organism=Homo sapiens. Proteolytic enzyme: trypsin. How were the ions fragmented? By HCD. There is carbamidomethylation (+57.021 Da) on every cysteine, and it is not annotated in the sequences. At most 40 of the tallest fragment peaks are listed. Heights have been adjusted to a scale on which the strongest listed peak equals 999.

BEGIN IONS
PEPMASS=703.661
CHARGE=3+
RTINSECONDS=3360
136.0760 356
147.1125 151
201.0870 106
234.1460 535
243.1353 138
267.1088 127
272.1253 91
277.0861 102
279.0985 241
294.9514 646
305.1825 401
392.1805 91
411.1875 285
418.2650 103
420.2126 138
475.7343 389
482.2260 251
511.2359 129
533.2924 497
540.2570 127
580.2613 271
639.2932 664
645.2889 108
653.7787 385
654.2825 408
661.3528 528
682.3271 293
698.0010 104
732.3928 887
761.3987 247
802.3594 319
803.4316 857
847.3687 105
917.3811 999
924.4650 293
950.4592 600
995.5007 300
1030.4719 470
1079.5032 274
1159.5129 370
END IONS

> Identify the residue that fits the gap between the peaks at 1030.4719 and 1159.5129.
The observed gap, 129.0410, agrees with the residue mass of glutamate (E), 129.0426.

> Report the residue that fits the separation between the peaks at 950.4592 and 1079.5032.
Spacing 129.0440 -> glutamate (E), residue mass 129.0426.

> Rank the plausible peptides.
HELMQYDLEM[Oxidation]AAQDLASK
Match probability: 0.99

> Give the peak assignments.
Imm-Y = 136.0760, y1 = 147.1125, y2 = 234.1460, int. EL = 243.1353, b2 = 267.1088, int. EM[Oxidation] = 277.0861, int. YD = 279.0985, y3 = 305.1825, int. YDL = 392.1805, y4 = 418.2650, y9++ = 475.7343, b4 = 511.2359, y5 = 533.2924, y10++ = 540.2570, b9++ = 580.2613, b5 = 639.2932, b10++ = 653.7787, b10++ isotope = 654.2825, y6 = 661.3528, precursor-CH4SO+++ = 682.3271, y7 = 732.3928, b6 = 802.3594, y8 = 803.4316, b7 = 917.3811, y9 = 950.4592, b8 = 1030.4719, y10 = 1079.5032, b9 = 1159.5129

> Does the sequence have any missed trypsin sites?
No.